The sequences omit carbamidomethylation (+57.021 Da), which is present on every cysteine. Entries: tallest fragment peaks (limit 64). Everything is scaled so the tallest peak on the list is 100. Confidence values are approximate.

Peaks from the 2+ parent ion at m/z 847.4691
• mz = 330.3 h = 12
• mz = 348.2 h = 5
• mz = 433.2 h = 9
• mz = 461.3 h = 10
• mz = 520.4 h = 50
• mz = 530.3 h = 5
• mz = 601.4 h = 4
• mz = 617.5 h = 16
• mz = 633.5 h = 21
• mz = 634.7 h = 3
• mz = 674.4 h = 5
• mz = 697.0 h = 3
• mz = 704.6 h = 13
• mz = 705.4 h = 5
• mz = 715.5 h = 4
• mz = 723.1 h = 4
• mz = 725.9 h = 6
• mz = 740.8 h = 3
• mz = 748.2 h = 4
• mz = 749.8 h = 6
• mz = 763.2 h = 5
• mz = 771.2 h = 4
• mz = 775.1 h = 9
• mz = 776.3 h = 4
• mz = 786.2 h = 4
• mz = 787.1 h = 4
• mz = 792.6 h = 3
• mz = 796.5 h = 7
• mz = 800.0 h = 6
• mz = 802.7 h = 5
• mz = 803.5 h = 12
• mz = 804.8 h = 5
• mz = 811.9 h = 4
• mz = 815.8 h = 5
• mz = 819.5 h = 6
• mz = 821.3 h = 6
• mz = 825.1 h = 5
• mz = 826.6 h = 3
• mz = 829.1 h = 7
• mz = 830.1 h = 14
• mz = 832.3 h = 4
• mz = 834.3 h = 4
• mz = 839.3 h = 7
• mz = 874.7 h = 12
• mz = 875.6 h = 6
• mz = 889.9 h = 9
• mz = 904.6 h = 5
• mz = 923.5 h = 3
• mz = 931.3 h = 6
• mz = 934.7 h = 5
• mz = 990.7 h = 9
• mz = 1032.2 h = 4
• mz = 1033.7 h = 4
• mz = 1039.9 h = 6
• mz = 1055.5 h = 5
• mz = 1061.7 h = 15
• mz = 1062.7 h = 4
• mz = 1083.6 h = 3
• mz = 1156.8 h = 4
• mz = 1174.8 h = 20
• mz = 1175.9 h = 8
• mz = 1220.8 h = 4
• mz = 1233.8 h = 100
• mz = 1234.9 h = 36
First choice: ISFIPDFAVAIPTFR, 99%
Bonds covered: 7 of 14
Neutral mass: 1692.924 Da
Cleavage: one end was not made by the enzyme
Order not fixed by the main ion series: I1-F3, P5-F7, P12-R15
Labelled peaks: 520.4 is y4+, 633.5 is y5+, 704.6 is y6+, 803.5 is y7+, 874.7 is y8+, 1233.8 is y11+, 617.5 is y11++, 348.2 is b3+, 461.3 is b4+, 990.7 is b9+, 1061.7 is b10+, 1174.8 is b11+, 330.3 is b3-H2O+, 1156.8 is b11-H2O+, 792.6 is a7+, 634.7 is y5+ iso1, 705.4 is y6+ iso1, 875.6 is y8+ iso1, 1062.7 is b10+ iso1, 1175.9 is b11+ iso1, 1234.9 is y11+ iso1

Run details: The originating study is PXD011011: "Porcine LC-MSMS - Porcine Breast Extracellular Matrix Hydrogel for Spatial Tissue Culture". The sample was taken from Sus scrofa domesticus. Recorded for this sample: material: decellularized breast fatty tissue extracellular matrix. The protease used was trypsin. Tandem mass spectra were obtained on LTQ Orbitrap Elite. Fragment m/z values are accurate only to about 0.5.